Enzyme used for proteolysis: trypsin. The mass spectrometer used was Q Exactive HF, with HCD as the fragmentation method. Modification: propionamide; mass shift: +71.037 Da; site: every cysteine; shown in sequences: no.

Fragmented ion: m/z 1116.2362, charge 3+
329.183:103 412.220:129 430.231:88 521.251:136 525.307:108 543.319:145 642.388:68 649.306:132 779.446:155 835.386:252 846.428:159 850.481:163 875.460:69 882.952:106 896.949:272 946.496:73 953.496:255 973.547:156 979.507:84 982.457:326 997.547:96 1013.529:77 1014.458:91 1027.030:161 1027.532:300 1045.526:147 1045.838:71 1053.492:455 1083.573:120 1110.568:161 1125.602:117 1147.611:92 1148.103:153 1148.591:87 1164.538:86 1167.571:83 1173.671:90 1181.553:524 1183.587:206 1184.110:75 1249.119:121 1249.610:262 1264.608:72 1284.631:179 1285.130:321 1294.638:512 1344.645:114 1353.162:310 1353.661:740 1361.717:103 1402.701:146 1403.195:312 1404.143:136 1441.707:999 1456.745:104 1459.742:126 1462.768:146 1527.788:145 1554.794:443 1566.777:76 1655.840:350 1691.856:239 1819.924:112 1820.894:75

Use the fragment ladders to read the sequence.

Neutral mass 3345.687 Da (precursor m/z 1116.2362, 3+).

y-ion series, C-terminus onward, starting at 19.018 (water plus a proton):
y? 521.251: +502.233 = a gap, not read here
y? 649.306: +128.055 = Q
y? 835.386: +186.080 = W
y? 982.457: +147.071 = F
y? 1053.492: +71.035 = A
y? 1181.553: +128.061 = Q
y? 1294.638: +113.085 = L/I
y? 1441.707: +147.069 = F
y? 1554.794: +113.087 = L/I
y? 1691.856: +137.062 = H
y? 1819.924: +128.068 = Q
Subtract the last y ion from the whole peptide (MH+): 1526.77 = a gap, not read here

b series, N-terminal end first, starting from the mass of a proton (1.007):
b? 430.231: +429.224 = a gap, not read here
b? 543.319: +113.088 = L/I
b? 642.388: +99.069 = V
b? 779.446: +137.058 = H
b? 850.481: +71.035 = A
b? 997.547: +147.066 = F
b? 1125.602: +128.055 = Q
b? 1456.745: +331.143 = a gap, not read here
b? 1527.788: +71.043 = A
b? 1655.840: +128.052 = Q

The steps fix [429.224]LVHAFQ[331.143]AQHLFLQAFWQ[502.233], where a mass stands for residues that they leave open. Leu and Ile weigh the same, so both are written L.

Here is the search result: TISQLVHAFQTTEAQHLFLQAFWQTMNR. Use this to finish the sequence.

TISQ accounts for the 429.224 gap (calc. 429.222).
TTE accounts for the 331.143 gap (calc. 331.138).
TMNR accounts for the 502.233 gap (calc. 502.232).
Its calculated mass is 3345.672 Da, and the precursor gives 3345.687.

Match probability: 0.99
Peak identities:
- int. ISQ, 329.183
- b(4)-H2O+, 412.220
- b(4)+, 430.231
- y(4)+, 521.251
- b(5)-H2O+, 525.307
- b(5)+, 543.319
- b(6)+, 642.388
- y(5)+, 649.306
- b(7)+, 779.446
- y(6)+, 835.386
- y(13)++, 846.428
- b(8)+, 850.481
- b(16)++, 896.949
- b(17)++, 953.496
- y(7)+, 982.457
- b(9)+, 997.547
- b(18)++, 1027.030
- b(18)++ isotope, 1027.532
- y(8)+, 1053.492
- b(19)++, 1083.573
- prec-NH3+++, 1110.568
- b(10)+, 1125.602
- b(20)++, 1147.611
- b(20)++ isotope, 1148.103
- y(9)-NH3+, 1164.538
- y(9)+, 1181.553
- y(20)++, 1249.119
- y(20)++ isotope, 1249.610
- y(21)++, 1284.631
- y(21)++ isotope, 1285.130
- y(10)+, 1294.638
- y(22)-NH3++, 1344.645
- y(22)++, 1353.162
- y(22)++ isotope, 1353.661
- y(23)++, 1402.701
- y(23)++ isotope, 1403.195
- y(11)+, 1441.707
- b(13)+, 1456.745
- b(14)+, 1527.788
- y(12)+, 1554.794
- y(26)++, 1566.777
- b(15)+, 1655.840
- y(13)+, 1691.856
- y(14)+, 1819.924